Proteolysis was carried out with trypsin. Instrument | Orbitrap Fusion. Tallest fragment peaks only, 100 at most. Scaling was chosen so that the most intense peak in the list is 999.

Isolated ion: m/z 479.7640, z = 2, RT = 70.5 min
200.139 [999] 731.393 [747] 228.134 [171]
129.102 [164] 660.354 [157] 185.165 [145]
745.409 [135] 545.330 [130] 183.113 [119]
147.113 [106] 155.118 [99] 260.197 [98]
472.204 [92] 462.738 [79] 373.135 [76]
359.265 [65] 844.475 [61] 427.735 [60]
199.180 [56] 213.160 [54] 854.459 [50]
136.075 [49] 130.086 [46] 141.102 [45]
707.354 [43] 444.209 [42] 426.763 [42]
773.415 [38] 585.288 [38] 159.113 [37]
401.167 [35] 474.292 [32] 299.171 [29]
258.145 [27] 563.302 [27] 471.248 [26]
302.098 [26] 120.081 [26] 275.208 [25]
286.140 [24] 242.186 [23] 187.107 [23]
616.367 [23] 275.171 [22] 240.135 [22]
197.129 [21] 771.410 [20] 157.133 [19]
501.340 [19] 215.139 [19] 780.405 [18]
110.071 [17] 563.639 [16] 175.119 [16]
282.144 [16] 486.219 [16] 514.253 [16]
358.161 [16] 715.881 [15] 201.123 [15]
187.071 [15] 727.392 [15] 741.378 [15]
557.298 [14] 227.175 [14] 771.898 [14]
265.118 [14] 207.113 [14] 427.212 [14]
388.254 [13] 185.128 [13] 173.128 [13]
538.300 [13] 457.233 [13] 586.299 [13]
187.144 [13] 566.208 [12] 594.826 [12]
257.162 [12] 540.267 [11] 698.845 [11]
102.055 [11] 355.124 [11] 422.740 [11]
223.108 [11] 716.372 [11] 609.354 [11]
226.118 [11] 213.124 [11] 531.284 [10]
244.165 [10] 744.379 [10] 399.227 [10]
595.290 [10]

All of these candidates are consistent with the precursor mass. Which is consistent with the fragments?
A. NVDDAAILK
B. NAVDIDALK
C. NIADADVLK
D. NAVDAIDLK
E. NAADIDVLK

C fits best.

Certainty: very strong
Fragment ions: a(2) = 200.139, y(7) = 731.393, b(2) = 228.134, y(1)-H2O = 129.102, y(6) = 660.354, internal VL-CO = 185.165, y(5) = 545.330, y(1) = 147.113, y(2) = 260.197, internal ADAD = 373.135, y(3) = 359.265, y(8) = 844.475, internal VL = 213.160, y(1)-NH3 = 130.086, internal DADV = 401.167, y(4) = 474.292, b(3) = 299.171, p-NH3(2+) = 471.248, internal DAD = 302.098, internal ADV = 286.140, y(2)-H2O = 242.186, internal IA-CO = 157.133, b(3)-NH3 = 282.144, internal AD = 187.071, internal IA = 185.128, y(8)(2+) = 422.740